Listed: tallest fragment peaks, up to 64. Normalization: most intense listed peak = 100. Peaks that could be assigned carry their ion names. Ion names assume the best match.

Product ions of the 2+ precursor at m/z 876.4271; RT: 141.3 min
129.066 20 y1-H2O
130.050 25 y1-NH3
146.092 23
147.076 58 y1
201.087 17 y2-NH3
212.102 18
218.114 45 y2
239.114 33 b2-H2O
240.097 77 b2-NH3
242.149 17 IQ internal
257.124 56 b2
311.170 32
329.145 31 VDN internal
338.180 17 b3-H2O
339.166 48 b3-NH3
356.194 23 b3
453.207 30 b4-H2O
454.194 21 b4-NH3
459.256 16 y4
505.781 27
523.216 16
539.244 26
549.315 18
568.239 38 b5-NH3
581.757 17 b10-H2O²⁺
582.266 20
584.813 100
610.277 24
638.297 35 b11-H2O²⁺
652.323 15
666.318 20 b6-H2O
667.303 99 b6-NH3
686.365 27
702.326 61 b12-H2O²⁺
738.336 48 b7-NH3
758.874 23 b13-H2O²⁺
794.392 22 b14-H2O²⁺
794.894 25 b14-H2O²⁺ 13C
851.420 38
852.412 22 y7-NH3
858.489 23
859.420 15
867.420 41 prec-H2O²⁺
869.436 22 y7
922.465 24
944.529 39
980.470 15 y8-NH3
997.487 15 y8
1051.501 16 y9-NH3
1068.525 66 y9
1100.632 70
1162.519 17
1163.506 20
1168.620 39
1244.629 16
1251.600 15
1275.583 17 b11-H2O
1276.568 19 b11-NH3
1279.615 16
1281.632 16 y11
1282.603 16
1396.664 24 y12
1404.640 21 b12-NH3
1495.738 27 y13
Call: QQVDNVAQC(+57.02)HIQLAQ (99%)
Calculated monoisotopic mass: 1750.8421 Da
Precursor mass error: -1.4 ppm
Intensity explained: 64%
Cleavages seen: 9 of 14
From protein: Proline-serine-threonine phosphatase-interacting protein 2 (PSTPIP2, Q9H939)
Location: 82-96
Protein's organism: Homo sapiens
Neutral mass: 1750.840 Da
Stretches of unproven order: N5-V6, C9-I11, Q12-L13

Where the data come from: Derived from Homo sapiens. Sample details: material: peripheral blood mononuclear cell nuclear extract; treatment: none (nuclear proteome); extract: nuclear extract, FASP digest; method: label-free, SAX fractionation; fraction: SAX pH 11. The experiment used HCD for fragmentation.